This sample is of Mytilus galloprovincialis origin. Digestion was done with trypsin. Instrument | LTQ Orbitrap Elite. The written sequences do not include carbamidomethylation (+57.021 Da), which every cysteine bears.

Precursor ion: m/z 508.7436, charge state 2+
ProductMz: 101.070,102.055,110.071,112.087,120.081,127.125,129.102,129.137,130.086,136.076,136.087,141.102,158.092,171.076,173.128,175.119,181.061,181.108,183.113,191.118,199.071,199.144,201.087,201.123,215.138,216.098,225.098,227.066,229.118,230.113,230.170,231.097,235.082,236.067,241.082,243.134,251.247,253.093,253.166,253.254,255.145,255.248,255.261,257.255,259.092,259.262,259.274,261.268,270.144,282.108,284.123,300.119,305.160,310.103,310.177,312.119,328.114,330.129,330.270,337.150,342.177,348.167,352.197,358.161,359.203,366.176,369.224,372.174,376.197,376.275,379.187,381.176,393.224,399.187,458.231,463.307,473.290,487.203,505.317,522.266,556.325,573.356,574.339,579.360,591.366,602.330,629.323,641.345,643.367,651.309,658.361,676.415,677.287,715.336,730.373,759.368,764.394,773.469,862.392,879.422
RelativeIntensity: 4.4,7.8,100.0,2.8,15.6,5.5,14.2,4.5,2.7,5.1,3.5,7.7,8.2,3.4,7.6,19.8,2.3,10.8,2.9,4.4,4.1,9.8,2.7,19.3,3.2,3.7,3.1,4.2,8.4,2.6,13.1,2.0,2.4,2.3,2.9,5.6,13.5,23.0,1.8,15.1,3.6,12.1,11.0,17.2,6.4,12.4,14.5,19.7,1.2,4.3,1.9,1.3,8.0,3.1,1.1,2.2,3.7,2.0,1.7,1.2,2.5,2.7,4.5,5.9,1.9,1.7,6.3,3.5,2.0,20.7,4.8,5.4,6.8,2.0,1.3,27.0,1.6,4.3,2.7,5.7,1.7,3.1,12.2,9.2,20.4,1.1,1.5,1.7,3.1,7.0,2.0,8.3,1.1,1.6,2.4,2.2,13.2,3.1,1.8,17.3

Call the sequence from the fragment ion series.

Neutral mass 1015.473 Da (precursor m/z 508.7436, 2+).

y series | from C-terminus | start H2O + H+ (19.018):
y1 175.119: +156.101 = R
y3 393.224: +218.105 = a gap, perhaps A + F
y4 522.266: +129.042 = E
y5 651.309: +129.043 = E
y6 764.394: +113.085 = L/I
y7 879.422: +115.028 = D
What remains between the final y ion and the whole peptide (MH+)? 137.06 = H

With a proton (1.007) as the starting point, the b ladder from the N-terminus reads:
b2 253.093: +252.086 = a gap, perhaps D + H
b3 366.176: +113.083 = L/I

That gives HDLEE[218.105 Da]R; these steps do not settle the rest. Each L may be isoleucine.

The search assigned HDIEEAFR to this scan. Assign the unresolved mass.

Gap 218.105 -> AF (218.106)
Total: 1015.472 Da calculated, 1015.473 Da from the precursor.

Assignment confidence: confident, 99%
Fragment annotation: y1 +R at 175.12; y3 +AF at 393.22; y4 +E at 522.27; y5 +E at 651.31; y6 +I at 764.39; y7 +D at 879.42; b2 +HD at 253.09; b3 +I at 366.18; y1-NH3 at 158.09; y2-NH3 at 305.16; y3-NH3 at 376.20; y7-NH3 at 862.39; b2-H2O at 235.08; b3-H2O at 348.17; b6-H2O at 677.29; a2 at 225.10; int. EEA-H2O at 312.12; int. EEA at 330.13; int. DIE at 358.16; int. IEE at 372.17; int. DIEE at 487.20; Imm-E at 102.06; Imm-H at 110.07; Imm-R-NH3 at 112.09; Imm-F at 120.08